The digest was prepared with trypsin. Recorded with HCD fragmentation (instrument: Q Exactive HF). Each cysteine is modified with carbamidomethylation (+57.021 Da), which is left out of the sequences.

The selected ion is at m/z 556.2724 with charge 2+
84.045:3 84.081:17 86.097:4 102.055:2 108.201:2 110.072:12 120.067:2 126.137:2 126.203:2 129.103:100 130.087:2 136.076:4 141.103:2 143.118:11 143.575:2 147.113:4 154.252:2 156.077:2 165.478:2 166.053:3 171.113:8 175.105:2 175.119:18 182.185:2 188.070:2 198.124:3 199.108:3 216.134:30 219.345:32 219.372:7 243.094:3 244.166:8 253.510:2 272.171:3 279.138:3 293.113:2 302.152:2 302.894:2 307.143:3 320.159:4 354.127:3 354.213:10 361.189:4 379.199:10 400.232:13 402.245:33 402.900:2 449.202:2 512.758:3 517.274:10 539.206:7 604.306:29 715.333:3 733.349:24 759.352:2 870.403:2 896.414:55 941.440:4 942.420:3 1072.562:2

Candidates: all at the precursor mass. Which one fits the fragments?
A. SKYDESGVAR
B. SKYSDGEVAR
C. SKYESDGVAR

The peptide is SKYESDGVAR (C).

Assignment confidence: 99%
Peaks accounted for: imm. E-H2O = 84.05 | imm. K-NH3 = 84.08 | imm. E = 102.06 | imm. Y = 136.08 | int. VA-CO = 143.12 | int. VA = 171.11 | y1 = 175.12 | b2-H2O = 198.12 | b2-NH3 = 199.11 | b2 = 216.13 | int. YE = 293.11 | b3-H2O = 361.19 | b3 = 379.20 | y4 = 402.25 | y9 2+ = 512.76 | y5 = 517.27 | y6 = 604.31 | y7-H2O = 715.33 | y7 = 733.35 | y8 = 896.41